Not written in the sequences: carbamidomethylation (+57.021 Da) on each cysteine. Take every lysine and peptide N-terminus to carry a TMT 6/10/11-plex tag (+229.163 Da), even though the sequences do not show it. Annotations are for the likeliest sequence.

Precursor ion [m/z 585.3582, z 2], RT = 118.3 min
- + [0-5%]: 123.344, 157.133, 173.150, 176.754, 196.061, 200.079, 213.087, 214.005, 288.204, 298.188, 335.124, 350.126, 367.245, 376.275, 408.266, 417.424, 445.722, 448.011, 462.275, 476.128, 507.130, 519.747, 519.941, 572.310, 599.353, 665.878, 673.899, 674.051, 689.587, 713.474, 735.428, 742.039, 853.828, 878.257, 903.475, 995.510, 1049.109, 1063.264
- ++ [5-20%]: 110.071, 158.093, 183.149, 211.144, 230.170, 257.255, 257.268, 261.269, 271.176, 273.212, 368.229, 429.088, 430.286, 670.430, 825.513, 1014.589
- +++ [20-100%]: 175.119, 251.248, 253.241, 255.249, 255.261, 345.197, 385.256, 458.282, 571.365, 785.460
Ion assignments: y1-NH3 158.093, y1 175.119, internal PI-CO 183.149, internal PI 211.144, internal DP 213.087, tag ion 230.170, y2-NH3 271.176, y2 288.204, b1 345.197, y3-H2O 367.245, y3-NH3 368.229, y3 385.256, a2 430.286, b2 458.282, b3 571.365, y5 599.353, b4 670.430, b5 785.460, y7 825.513
Peptide call: DILVDPIR
Estimated confidence: 99%
PTMs: only the fixed ones; Elemental formula: C50[13C]4H93N12[15N]O15; Intensity explained: 59%; Neutral mass: 1168.702 Da

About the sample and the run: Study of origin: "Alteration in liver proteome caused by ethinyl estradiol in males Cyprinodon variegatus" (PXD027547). Sample source (organism): Cyprinodon variegatus. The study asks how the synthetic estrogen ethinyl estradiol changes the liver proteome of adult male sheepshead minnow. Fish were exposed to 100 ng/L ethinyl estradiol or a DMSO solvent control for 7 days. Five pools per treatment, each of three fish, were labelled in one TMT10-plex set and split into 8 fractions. The digest was prepared with trypsin. The experiment used LTQ Orbitrap Elite as its mass spectrometer.